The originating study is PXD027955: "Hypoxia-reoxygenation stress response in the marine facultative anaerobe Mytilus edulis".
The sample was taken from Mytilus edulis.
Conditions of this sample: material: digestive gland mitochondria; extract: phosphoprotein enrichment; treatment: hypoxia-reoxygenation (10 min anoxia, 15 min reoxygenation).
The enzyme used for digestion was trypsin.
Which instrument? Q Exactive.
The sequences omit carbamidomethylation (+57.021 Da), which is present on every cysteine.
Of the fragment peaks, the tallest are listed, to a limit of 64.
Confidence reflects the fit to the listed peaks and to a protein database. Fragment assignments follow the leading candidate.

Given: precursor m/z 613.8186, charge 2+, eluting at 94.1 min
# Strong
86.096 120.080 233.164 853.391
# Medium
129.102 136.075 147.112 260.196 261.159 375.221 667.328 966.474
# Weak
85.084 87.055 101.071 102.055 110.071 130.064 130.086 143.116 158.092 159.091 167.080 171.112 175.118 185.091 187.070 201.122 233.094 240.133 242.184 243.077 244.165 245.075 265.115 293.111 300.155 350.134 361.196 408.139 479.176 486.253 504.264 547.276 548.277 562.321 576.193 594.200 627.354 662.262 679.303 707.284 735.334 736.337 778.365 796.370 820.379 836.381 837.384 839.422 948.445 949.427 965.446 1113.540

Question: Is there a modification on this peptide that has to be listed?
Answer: No modifications to list.

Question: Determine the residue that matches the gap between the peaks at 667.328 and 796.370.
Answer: Difference 129.042, in line with glutamate (E) (residue mass 129.043).

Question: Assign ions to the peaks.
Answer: 147.112 y1, 260.196 y2, 375.221 y3, 504.264 y4, 667.328 y5, 796.370 y6, 853.391 y7, 966.474 y8, 1113.540 y9, 261.159 b2, 129.102 y1-H2O, 130.086 y1-NH3, 242.184 y2-H2O, 486.253 y4-H2O, 778.365 y6-H2O, 949.427 b8-H2O, 233.164 a2, 143.116 IG-CO internal, 171.112 IG internal, 187.070 GE internal, 245.075 ED internal, 265.115 EY-CO internal, 293.111 EY internal, 300.155 IGE internal, 350.134 GEY internal, 408.139 YED internal, 479.176 GEYE internal, 86.096 imm(L/I), 102.055 imm(E), 120.080 imm(F), 136.075 imm(Y)

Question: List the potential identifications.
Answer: LFIGEYEDLK
Match confidence: almost certain, 99%